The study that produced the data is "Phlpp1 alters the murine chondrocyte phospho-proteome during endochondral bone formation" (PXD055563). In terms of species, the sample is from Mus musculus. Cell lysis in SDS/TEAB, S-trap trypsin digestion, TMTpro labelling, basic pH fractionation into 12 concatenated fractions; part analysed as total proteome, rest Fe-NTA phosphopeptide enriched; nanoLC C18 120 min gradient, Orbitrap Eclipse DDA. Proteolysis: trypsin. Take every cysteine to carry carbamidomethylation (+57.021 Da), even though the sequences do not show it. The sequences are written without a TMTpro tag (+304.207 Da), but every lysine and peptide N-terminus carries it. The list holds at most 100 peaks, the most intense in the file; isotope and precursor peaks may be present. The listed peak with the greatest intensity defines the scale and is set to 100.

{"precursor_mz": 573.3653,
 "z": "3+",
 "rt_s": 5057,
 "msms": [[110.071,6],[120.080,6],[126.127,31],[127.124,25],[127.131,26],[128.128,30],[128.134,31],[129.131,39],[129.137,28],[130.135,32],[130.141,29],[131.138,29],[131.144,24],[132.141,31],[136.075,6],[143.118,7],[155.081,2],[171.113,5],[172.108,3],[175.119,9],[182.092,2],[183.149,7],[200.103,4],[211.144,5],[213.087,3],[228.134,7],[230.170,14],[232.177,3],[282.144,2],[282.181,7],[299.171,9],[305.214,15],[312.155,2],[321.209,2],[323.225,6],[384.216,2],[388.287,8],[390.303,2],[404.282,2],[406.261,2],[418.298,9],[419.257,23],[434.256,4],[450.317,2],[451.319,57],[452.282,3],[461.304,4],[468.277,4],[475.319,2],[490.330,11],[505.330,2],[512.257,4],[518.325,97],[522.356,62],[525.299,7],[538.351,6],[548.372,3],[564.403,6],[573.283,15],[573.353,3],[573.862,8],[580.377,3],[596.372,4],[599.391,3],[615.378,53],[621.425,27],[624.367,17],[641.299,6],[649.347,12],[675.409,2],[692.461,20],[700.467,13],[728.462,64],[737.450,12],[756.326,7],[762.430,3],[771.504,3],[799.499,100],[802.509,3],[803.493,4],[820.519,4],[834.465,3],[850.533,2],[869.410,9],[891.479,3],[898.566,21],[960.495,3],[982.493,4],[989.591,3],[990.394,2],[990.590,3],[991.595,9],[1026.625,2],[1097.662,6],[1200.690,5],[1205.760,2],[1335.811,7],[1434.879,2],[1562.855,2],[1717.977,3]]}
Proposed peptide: NVPIAVQAVAK, secure, 99%
Modifications: only the fixed ones
Formula: C66[13C]14H138N16[15N]4O20
Calculated monoisotopic mass: 1717.0747 Da
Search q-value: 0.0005
Observed mass: 1717.074 Da
Fragment ions: b5 at 799.499; b2 at 518.325; b4 at 728.462; y2 at 522.356; y1 at 451.319; b3 at 615.378; tag reporter at 129.131; tag reporter at 130.135; tag reporter at 132.141; tag reporter at 126.127; tag reporter at 128.134; tag reporter at 128.128; tag reporter at 130.141; tag reporter at 131.138; tag reporter at 129.137; y3 at 621.425; tag reporter at 127.131; tag reporter at 127.124; tag reporter at 131.144; b1 at 419.257; b6 at 898.566; y4 at 692.461; intact tag at 305.214; a4 at 700.467; a2 at 490.330; int(AVQ) at 299.171; int(AV-28) at 143.118; int(VQ) at 228.134; int(PI-28) at 183.149; int(PIA) at 282.181; b8 at 1097.662; int(PI) at 211.144; int(AV) at 171.113; y5-17 at 803.493; y5 at 820.519; int(QA) at 200.103; a5 at 771.504; int(QA-28) at 172.108; b7 at 1026.625; y2-17 at 505.330